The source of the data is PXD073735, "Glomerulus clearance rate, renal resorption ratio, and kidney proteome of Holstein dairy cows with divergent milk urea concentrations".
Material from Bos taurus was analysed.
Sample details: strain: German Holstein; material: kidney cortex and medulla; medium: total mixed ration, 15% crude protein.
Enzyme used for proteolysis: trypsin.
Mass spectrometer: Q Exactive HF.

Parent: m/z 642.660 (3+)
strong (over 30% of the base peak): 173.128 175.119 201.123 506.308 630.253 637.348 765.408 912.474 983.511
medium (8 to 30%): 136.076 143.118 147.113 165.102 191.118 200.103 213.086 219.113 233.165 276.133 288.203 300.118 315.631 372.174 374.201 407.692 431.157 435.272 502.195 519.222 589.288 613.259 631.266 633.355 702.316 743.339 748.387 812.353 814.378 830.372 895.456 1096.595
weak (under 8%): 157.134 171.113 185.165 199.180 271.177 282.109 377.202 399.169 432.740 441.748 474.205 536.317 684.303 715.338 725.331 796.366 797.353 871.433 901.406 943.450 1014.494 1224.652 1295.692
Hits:
1. LSPDSMAQLAFQMAFLR, secure, 99%
PTMs: none
Monoisotopic mass: 1924.9539 Da
Share of listed intensity explained: 73%
Cleavages seen: 12 of 16
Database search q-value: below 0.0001
From protein: Carnitine O-palmitoyltransferase 2, mitochondrial (CPT2, Q2KJB7)
Protein positions: 461-477
Protein's organism: Bos taurus
Residues the ladder does not order: L1-S2, P3-M6
Annotation:
175.119 → y1
288.203 → y2
435.272 → y3
506.308 → y4
637.348 → y5
765.408 → y6
912.474 → y7
983.511 → y8
1096.595 → y9
1224.652 → y10
1295.692 → y11
201.123 → b2
702.316 → b7
830.372 → b8
943.450 → b9
1014.494 → b10
271.177 → y2-NH3
748.387 → y6-NH3
895.456 → y7-NH3
613.259 → b6-H2O
684.303 → b7-H2O
812.353 → b8-H2O
173.128 → a2
191.118 → internal-AF-CO
200.103 → internal-AQ
213.086 → internal-PD
219.113 → internal-AF
276.133 → internal-FQ
282.109 → internal-SPD-H2O
300.118 → internal-SPD
431.157 → internal-PDSM
502.195 → internal-PDSMA
630.253 → internal-PDSMAQ